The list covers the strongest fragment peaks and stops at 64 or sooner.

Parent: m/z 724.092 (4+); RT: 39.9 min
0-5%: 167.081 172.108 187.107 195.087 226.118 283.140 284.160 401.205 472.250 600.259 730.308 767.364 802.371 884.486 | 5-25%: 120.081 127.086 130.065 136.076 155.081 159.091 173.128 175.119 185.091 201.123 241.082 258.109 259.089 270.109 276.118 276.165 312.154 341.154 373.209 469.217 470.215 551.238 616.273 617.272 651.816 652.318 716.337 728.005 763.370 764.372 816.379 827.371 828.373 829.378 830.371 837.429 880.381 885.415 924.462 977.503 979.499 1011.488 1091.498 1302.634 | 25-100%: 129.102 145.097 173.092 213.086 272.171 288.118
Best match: TADLPDVPAGGMHSGGGAPGHSSGKGGHEPR
Assignment confidence: high
Close rivals: none close
Chemical formula: C119H185N41O42S; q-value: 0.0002; Observed mass: 2892.339 Da; Order not fixed by the main ion series: T1-A2, P5-V7, P8-H13, S14-A18, P19-H21, G24-K25, G26-E29
Matched peaks:
b3 288.118
PD internal 213.086
y2 272.171
b2 173.092
a2 145.097
y6 652.318
PDV internal 312.154
y1 175.119
y10 1011.488
PD-CO internal 185.091
y24(3+) 728.005
y24(2+) 1091.498
y9 924.462
y13 1302.634
b2-H2O 155.081
y13(2+) 651.816
y18(2+) 816.379
y8 837.429
PAGGMH internal 551.238
a4 373.209
b3-H2O 270.109
GH internal 195.087
PAG internal 226.118
PAGG internal 283.140
b4 401.205

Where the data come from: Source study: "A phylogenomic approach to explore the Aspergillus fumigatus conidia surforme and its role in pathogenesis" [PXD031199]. The sample: material: conidial surface peptides (trypsin shaving); medium: potato dextrose agar. Proteins were digested with trypsin. The mass spectrometer used for acquisition was Q Exactive HF.